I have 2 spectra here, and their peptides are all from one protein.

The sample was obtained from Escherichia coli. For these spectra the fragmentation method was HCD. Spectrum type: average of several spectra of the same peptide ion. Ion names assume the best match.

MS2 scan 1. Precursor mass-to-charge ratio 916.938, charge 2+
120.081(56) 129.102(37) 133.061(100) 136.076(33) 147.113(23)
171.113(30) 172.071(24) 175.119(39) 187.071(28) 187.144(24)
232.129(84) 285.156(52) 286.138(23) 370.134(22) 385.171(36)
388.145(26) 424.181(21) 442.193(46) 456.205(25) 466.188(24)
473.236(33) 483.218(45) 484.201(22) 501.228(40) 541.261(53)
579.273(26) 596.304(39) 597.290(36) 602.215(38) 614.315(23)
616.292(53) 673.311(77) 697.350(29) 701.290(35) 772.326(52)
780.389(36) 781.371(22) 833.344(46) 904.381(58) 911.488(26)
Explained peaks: 133.061 [y1 +N], 232.129 [y2 +V], 616.292 [y6], 673.311 [y7 +G], 833.344 [y8 +C[+57.0215]], 904.381 [y9 +A], 388.145 [b4], 501.228 [b5 +L], 614.315 [b6 +L], 370.134 [b4-H2O], 483.218 [b5-H2O], 484.201 [b5-NH3], 596.304 [b6-H2O], 597.290 [b6-NH3], 697.350 [b7-H2O], 911.488 [b9-H2O], 473.236 [a5], 171.113 [int GL], 172.071 [int NG], 187.071 [int GE], 285.156 [int NGL], 286.138 [int GEV], 385.171 [int PTGE]
Sequence: SENGLLTTIAC[+57.0215]GPTGEVN
Assignment confidence: 99%

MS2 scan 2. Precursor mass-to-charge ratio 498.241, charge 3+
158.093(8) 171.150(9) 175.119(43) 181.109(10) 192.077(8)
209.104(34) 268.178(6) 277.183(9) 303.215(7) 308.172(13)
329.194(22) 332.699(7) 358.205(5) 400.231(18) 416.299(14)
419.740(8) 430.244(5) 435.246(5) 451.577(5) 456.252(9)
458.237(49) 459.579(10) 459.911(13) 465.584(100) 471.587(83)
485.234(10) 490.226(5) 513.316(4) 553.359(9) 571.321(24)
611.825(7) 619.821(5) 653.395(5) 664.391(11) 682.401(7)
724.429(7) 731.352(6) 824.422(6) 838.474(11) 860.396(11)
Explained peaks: 175.119 [y1 +R], 303.215 [y2 +K], 416.299 [y3 +L], 329.194 [b3 +RTA], 458.237 [b4 +E], 571.321 [b5 +I], 731.352 [b6 +C[+57.0215]], 860.396 [b7 +E], 158.093 [y1-NH3], 430.244 [a4], 465.584 [prec-H3PO4^3+]
Sequence: RTAEIC[+57.0215]EH[+79.9663]LKR
Assignment confidence: 99%

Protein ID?
Glycerol kinase (glpK, P0A6F3).

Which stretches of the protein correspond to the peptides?
RTAEICEHLKR (108-118), SENGLLTTIACGPTGEVN (283-300).

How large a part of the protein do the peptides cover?
A total of 29 of 502 residues (6%).